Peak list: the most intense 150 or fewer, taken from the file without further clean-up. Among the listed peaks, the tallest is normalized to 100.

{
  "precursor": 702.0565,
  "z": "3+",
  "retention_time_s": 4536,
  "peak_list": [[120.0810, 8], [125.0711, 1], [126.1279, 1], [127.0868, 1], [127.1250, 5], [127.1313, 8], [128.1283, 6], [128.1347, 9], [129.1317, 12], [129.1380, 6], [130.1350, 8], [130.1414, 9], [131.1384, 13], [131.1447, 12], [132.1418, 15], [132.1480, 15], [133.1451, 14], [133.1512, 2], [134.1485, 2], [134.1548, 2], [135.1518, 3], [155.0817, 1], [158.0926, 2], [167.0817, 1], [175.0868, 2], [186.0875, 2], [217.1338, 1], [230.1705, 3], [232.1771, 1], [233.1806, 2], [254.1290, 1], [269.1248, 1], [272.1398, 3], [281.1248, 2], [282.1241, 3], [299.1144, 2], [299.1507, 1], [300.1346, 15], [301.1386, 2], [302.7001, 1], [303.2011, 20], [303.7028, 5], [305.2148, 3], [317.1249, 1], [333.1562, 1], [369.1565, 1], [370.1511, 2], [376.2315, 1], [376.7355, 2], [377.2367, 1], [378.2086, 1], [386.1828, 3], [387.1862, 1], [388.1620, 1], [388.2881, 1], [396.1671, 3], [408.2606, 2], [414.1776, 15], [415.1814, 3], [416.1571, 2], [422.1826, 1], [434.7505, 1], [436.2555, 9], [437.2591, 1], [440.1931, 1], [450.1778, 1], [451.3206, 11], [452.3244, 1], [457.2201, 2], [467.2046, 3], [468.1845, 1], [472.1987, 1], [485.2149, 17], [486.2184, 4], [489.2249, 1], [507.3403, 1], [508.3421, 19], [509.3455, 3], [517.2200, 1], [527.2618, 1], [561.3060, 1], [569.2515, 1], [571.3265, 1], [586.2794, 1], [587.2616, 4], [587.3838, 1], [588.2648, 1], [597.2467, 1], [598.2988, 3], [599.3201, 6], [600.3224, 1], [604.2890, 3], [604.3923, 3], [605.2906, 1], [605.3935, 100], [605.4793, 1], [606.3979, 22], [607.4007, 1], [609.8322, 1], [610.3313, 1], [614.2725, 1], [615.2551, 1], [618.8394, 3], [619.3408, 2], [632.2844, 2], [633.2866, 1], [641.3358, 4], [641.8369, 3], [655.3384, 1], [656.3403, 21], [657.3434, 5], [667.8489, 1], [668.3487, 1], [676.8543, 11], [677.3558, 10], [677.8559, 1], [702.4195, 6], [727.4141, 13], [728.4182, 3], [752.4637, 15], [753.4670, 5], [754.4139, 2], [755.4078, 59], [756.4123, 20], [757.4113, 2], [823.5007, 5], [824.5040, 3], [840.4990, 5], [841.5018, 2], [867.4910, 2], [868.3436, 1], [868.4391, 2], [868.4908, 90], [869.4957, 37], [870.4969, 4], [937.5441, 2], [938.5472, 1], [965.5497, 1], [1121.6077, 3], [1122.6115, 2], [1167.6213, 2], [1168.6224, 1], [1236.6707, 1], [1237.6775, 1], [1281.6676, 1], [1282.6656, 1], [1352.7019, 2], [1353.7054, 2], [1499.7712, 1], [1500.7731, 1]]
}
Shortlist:
- [+304.2071]-MYGVLPW[+15.9949]NAFPGK[+304.2071] (40%)
- [+304.2071]-MYGVLP[+15.9949]WNAFPGK[+304.2071] (30%)
- anything else (30%)
The peaks do not settle the modification site.
Ion assignments, assuming the first: 605.3935 y3 | 868.4908 b5 | 755.4078 b4 | 869.4957 b5 isotope | 606.3979 y3 isotope | 656.3403 b3 | 303.2011 y3++ | 756.4123 b4 isotope | 508.3421 y2 | 485.2149 PW[+15.9949]NA internal | 414.1776 PW[+15.9949]N internal | 132.1480 reporter | 132.1418 reporter | 300.1346 PW[+15.9949] internal | 752.4637 y4 | 133.1451 reporter | 131.1384 reporter | 727.4141 a4 | 129.1317 reporter | 131.1447 reporter | 451.3206 y1 | 436.2555 b1 | 130.1414 reporter | 128.1347 reporter | 120.0810 imm. F | 127.1313 reporter | 130.1350 reporter | 128.1283 reporter | 129.1380 reporter | 599.3201 b2 | 823.5007 y5 | 657.3434 b3 isotope | 127.1250 reporter | 840.4990 a5 | 753.4670 y4 isotope | 303.7028 y3++ isotope | 486.2184 PW[+15.9949]NA internal isotope | 870.4969 b5 2nd isotope | 728.4182 a4 isotope | 272.1398 PW[+15.9949]-CO internal | 305.2148 whole tag | 135.1518 reporter | 824.5040 y5 isotope | 415.1814 PW[+15.9949]N internal isotope | 618.8394 y8++ | 509.3455 y2 isotope | 632.2844 PW[+15.9949]NAF internal | 619.3408 y8++ isotope | 937.5441 y6 | 376.7355 y4++ | 186.0875 NA internal | 1352.7019 b9 | 134.1485 reporter | 133.1512 reporter | 301.1386 PW[+15.9949] internal isotope | 1167.6213 b7 | 841.5018 a5 isotope | 757.4113 b4 2nd isotope | 1353.7054 b9 isotope | 408.2606 a1 | 134.1548 reporter | 158.0926 NA-CO internal | 1168.6224 b7 isotope | 452.3244 y1 isotope | 155.0817 PG internal | 317.1249 W[+15.9949]N internal | 600.3224 b2 isotope | 437.2591 b1 isotope | 938.5472 y6 isotope | 607.4007 y3 2nd isotope | 1281.6676 b8 | 610.3313 y8-NH3++ | 333.1562 NAF internal | 633.2866 PW[+15.9949]NAF internal isotope | 587.3838 y3-H2O | 1282.6656 b8 isotope | 1500.7731 b10 isotope | 126.1279 reporter | 965.5497 b6 | 1499.7712 b10 | 1236.6707 y8 | 571.3265 a2 | 527.2618 LPW[+15.9949]N internal | 388.1620 W[+15.9949]NA internal | 127.0868 PG-CO internal | 377.2367 y4++ isotope | 1237.6775 y8 isotope

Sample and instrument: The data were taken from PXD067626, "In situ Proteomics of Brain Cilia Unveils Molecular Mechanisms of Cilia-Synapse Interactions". Material from Mus musculus was analysed. Sample details: extract: streptavidin-enriched biotinylated proteins; fraction: fraction 11. For digestion, trypsin was used. Tandem mass spectra were obtained by HCD.